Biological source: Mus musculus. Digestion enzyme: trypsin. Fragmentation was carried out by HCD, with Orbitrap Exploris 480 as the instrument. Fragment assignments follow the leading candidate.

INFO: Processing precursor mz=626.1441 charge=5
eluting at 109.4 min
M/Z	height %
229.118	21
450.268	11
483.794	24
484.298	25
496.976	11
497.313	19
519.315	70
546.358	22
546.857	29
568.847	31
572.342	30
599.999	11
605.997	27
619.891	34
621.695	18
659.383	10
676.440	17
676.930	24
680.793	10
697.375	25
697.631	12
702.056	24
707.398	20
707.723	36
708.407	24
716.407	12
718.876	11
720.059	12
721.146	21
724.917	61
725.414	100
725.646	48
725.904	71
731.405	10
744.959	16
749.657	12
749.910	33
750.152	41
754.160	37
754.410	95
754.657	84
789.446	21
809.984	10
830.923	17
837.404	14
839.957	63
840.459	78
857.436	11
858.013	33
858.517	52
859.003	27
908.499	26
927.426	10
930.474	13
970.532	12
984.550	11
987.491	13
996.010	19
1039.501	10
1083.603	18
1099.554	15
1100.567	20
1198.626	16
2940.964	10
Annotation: y13²⁺ isotope at 725.41 | y15²⁺ isotope at 840.46 | y9²⁺ at 519.32 | y15²⁺ at 839.96 | y13²⁺ at 724.92 | y10²⁺ at 568.85 | y16³⁺ at 606.00 | y16²⁺ at 908.50 | y8²⁺ isotope at 484.30 | b18³⁺ at 697.38 | y6-NH3 at 708.41 | y8²⁺ at 483.79 | y14²⁺ at 789.45 | b2 at 229.12 | b17²⁺ at 996.01 | b14-H2O²⁺ at 830.92 | b9 at 1099.55 | b16-NH3²⁺ at 930.47 | b17-NH3²⁺ at 987.49 | y13-NH3²⁺ at 716.41 | b8 at 970.53 | b7 at 857.44
Best match: LDLERETIELVHTEPTNVAQLPSRIPR 0.90
Intensity explained: 40%
Bond coverage: 11 of 26
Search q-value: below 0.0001
Protein match: Twinfilin-2 (Twf2, Q9Z0P5)
Position in protein: 205-231
Protein's organism: Mus musculus
Residues the ladder does not order: L1-D2, L3-T7, L10-V11, P15-N17, Q20-R27